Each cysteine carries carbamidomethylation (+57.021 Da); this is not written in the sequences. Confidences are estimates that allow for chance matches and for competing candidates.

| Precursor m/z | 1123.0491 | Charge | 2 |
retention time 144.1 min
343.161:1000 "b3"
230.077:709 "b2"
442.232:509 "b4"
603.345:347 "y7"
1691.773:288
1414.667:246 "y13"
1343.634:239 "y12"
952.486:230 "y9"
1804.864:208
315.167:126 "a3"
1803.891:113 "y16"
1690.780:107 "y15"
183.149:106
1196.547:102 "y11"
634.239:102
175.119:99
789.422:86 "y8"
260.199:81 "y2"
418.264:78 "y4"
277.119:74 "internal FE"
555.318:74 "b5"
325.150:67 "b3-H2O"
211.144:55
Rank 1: DNLVIFEAFEDYWGGASAIK (confident)
Mods: none
Theoretical neutral mass: 2244.0739 Da
Precursor error: +4.3 ppm
Matched intensity: 83%
Bonds covered: 12 of 19
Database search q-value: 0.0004
Protein: Solute-binding protein family 5 domain-containing protein (THAPSDRAFT_bd938, B8LEL7)
Residues: 420-439
Residues the ladder does not order: D1-N2, F6-E7, E10-D11, G14-A16, S17-A18, I19-K20

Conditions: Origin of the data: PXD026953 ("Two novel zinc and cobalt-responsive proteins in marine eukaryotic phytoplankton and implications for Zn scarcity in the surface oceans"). Peptides were generated by digestion with trypsin. MS instrument: Q Exactive.